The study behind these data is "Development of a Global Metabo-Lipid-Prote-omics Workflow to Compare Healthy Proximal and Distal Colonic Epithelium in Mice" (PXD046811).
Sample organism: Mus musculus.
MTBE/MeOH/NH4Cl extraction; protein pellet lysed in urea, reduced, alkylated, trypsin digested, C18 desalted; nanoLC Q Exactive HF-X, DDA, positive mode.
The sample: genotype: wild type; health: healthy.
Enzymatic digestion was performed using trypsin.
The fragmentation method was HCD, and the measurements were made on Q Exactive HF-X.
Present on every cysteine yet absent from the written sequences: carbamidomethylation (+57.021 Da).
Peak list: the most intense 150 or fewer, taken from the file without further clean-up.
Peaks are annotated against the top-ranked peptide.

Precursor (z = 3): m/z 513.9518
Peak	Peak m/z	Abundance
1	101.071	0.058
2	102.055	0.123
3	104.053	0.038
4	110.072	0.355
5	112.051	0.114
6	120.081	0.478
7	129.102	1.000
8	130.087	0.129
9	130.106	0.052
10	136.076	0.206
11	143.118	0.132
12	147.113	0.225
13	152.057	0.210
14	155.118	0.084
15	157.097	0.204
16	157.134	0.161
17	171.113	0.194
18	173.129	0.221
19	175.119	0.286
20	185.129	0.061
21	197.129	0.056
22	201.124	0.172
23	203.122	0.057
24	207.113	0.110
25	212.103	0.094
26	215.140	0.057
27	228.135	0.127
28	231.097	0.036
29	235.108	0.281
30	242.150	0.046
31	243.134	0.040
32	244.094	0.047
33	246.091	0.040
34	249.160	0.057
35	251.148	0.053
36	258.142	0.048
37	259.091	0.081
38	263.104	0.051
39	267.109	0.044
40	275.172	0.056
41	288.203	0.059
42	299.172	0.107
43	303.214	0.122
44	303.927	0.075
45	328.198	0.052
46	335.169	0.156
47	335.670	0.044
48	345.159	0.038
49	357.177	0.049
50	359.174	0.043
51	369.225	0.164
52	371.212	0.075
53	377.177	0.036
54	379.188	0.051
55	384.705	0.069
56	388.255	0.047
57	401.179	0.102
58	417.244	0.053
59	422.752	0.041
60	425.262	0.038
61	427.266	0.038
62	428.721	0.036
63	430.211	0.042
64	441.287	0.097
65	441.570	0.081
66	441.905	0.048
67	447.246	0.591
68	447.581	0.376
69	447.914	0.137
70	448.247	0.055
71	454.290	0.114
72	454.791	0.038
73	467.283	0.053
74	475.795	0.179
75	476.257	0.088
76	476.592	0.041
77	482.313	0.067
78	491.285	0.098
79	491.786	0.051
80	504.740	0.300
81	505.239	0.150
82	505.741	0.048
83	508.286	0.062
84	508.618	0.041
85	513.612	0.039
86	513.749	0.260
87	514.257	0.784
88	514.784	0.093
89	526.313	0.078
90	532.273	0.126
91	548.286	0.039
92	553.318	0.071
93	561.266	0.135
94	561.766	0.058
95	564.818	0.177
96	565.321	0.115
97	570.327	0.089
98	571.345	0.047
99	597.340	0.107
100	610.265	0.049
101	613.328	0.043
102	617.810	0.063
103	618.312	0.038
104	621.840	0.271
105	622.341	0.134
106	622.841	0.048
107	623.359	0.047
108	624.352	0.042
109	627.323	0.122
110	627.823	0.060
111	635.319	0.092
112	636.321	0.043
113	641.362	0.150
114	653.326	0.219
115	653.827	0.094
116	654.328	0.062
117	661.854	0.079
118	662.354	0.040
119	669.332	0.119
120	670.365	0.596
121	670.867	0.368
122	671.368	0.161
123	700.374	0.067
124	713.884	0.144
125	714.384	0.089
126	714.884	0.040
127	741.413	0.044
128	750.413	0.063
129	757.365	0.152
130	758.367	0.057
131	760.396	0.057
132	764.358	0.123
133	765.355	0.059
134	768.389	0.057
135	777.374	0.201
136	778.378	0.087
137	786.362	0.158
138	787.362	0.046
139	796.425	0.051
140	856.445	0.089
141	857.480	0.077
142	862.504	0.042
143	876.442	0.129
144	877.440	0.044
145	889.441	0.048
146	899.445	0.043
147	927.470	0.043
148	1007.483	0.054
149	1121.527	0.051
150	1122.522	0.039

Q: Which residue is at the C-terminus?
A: Arginine, symbol R.

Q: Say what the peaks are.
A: imm. E = 102.055, imm. H = 110.072, imm. F = 120.081, a(2) = 173.129, y(1) = 175.119, b(2) = 201.124, internal-PNF = 359.174, y(7)²⁺ = 422.752, y(11)³⁺ = 447.246, y(11)³⁺ 13C = 447.581, y(11)³⁺ 13C2 = 447.914, y(11)³⁺ 13C3 = 448.247, y(12)³⁺ = 476.257, y(12)³⁺ 13C = 476.592, y(8)²⁺ = 491.285, y(8)²⁺ 13C = 491.786, y(9)²⁺ = 564.818, y(9)²⁺ 13C = 565.321, y(10)-NH3²⁺ = 613.328, y(10)²⁺ = 621.840, y(10)²⁺ 13C = 622.341, y(10)²⁺ 13C2 = 622.841, y(11)-NH3²⁺ = 661.854, y(11)-NH3²⁺ 13C = 662.354, y(11)²⁺ = 670.365, y(11)²⁺ 13C = 670.867, y(11)²⁺ 13C2 = 671.368, y(12)²⁺ = 713.884, y(12)²⁺ 13C = 714.384, y(12)²⁺ 13C2 = 714.884

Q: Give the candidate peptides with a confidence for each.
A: LSPNFHEAVTLRR (0.99)
Apparently also in the isolation window: DFESCLGAK (2+), giving y(1) = 147.113, b(2) = 263.104, y(3) = 275.172, y(4) = 388.255, y(5) = 548.286, y(6) = 635.319, y(7) = 764.358